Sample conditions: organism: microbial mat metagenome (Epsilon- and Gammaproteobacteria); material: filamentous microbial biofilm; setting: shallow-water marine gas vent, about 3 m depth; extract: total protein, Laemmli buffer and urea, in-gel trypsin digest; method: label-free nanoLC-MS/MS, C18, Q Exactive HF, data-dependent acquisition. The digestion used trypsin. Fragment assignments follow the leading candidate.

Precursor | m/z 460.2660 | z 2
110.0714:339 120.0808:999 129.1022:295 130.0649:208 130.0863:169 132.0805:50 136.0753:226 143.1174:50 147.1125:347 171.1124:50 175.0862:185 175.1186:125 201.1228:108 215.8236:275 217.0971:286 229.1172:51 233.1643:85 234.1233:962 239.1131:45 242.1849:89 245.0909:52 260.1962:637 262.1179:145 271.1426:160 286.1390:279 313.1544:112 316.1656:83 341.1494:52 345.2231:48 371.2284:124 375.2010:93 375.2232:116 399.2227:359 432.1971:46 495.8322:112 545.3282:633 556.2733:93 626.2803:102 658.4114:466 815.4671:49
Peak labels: nothing assigned
Peptide call: unknown
Measured neutral mass: 918.517 Da